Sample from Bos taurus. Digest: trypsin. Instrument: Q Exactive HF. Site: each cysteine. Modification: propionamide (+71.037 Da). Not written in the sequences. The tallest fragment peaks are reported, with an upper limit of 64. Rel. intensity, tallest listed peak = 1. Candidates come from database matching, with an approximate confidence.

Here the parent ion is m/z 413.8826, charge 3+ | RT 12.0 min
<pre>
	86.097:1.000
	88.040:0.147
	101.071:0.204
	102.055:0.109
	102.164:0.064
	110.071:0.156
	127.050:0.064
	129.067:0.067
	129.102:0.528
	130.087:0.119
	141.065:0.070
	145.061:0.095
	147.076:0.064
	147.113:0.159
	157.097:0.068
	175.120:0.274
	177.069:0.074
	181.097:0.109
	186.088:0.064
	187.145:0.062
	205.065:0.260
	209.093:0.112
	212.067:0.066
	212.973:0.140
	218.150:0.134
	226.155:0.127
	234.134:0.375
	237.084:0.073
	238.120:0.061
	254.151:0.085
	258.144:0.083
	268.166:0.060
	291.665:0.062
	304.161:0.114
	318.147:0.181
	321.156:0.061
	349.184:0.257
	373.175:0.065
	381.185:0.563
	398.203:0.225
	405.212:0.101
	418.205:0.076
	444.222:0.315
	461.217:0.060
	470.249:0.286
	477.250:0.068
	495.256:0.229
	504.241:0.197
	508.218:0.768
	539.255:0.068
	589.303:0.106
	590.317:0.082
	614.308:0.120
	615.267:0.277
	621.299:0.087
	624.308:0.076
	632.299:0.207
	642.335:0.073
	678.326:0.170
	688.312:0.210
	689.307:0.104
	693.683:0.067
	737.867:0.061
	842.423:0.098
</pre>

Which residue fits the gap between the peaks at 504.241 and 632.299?
The separation is 128.058, consistent with glutamine (Q) at residue mass 128.059.

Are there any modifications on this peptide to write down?
Yes. To be listed: deamidation on N1.

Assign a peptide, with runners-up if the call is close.
N(deam)GKPPLQNNEK
Probability: 0.98
Close rivals: none found

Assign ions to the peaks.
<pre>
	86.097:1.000 [L/I immonium]
	88.040:0.147 [a_1]
	101.071:0.204 [Q immonium]
	102.055:0.109 [E immonium]
	102.164:0.064 [?]
	110.071:0.156 [?]
	127.050:0.064 [?]
	129.067:0.067 [?]
	129.102:0.528 [y_1-H2O]
	130.087:0.119 [y_1-NH3]
	141.065:0.070 [?]
	145.061:0.095 [a_2]
	147.076:0.064 [?]
	147.113:0.159 [y_1]
	157.097:0.068 [?]
	175.120:0.274 [?]
	177.069:0.074 [?]
	181.097:0.109 [?]
	186.088:0.064 [?]
	187.145:0.062 [?]
	205.065:0.260 [?]
	209.093:0.112 [?]
	212.067:0.066 [?]
	212.973:0.140 [?]
	218.150:0.134 [?]
	226.155:0.127 [?]
	234.134:0.375 [?]
	237.084:0.073 [?]
	238.120:0.061 [?]
	254.151:0.085 [?]
	258.144:0.083 [y_2-H2O]
	268.166:0.060 [?]
	291.665:0.062 [?]
	304.161:0.114 [?]
	318.147:0.181 [?]
	321.156:0.061 [?]
	349.184:0.257 [?]
	373.175:0.065 [y_3-NH3]
	381.185:0.563 [?]
	398.203:0.225 [b_4]
	405.212:0.101 [?]
	418.205:0.076 [?]
	444.222:0.315 [?]
	461.217:0.060 [?]
	470.249:0.286 [y_8++]
	477.250:0.068 [b_5-H2O]
	495.256:0.229 [b_5]
	504.241:0.197 [y_4]
	508.218:0.768 [?]
	539.255:0.068 [?]
	589.303:0.106 [?]
	590.317:0.082 [?]
	614.308:0.120 [?]
	615.267:0.277 [y_5-NH3]
	621.299:0.087 [?]
	624.308:0.076 [?]
	632.299:0.207 [y_5]
	642.335:0.073 [?]
	678.326:0.170 [?]
	688.312:0.210 [?]
	689.307:0.104 [?]
	693.683:0.067 [?]
	737.867:0.061 [?]
	842.423:0.098 [?]
</pre>